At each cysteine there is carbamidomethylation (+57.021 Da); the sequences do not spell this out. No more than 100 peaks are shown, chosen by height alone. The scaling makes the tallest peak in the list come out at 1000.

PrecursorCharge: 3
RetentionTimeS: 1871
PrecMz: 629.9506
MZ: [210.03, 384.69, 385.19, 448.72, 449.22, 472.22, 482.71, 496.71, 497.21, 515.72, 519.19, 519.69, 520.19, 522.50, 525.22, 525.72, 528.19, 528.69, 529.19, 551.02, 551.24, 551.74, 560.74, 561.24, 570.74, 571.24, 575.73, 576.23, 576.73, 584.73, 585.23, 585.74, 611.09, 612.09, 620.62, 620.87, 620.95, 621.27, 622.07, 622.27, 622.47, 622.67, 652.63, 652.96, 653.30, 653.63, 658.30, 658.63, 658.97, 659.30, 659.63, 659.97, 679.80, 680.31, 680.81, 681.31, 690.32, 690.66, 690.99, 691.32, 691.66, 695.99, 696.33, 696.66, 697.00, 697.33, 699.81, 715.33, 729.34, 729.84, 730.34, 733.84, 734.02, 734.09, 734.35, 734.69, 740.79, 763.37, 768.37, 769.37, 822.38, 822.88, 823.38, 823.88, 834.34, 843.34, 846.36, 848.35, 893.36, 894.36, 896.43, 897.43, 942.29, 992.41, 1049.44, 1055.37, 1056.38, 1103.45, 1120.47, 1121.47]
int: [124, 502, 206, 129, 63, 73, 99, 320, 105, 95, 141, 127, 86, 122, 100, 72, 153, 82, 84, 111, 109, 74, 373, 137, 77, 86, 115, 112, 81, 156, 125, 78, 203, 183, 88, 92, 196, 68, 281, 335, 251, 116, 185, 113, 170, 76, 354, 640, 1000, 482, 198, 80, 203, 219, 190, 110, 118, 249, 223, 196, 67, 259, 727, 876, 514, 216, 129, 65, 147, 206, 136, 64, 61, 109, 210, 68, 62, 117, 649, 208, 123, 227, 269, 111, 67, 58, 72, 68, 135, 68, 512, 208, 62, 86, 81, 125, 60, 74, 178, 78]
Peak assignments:
768.37,y6
384.69,y6^2
896.43,y8 +GA
448.72,y8^2
699.81,y12^2
992.41,b8
1049.44,b9 +G
1120.47,b10 +A
822.38,y7-NH3
472.22,b4-H2O
1103.45,b10-NH3
385.19,y6^2+i
449.22,y8^2+i
769.37,y6+i
897.43,y8+i
1121.47,b10+i
Putative peptide: EFNVECNVGAPM[Oxidation]VSYR
Confidence: almost certain, 99%
Modifications: oxidation on M12
Molecular formula: C80H122N22O27S2
Calculated mass: 1886.8291 Da
Matched intensity: 18%
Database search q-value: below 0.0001
Neutral mass: 1886.830 Da

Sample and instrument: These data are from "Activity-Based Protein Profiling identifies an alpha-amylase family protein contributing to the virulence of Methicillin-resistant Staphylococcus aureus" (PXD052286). Material from Staphylococcus aureus was analysed. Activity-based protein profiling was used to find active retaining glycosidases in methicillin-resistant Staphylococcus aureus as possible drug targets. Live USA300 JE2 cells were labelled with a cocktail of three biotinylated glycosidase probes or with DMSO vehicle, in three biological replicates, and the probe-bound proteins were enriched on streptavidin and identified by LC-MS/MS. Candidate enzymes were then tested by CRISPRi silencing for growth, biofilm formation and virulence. The sample: strain: USA300 JE2; material: cells; medium: tryptic soy agar with 100 mM MgCl2; time: 24 h growth; extract: streptavidin enrichment of probe-labelled proteins. The peptides come from proteins digested with trypsin. Peptides were fragmented with CID and the spectra were recorded on LTQ Orbitrap.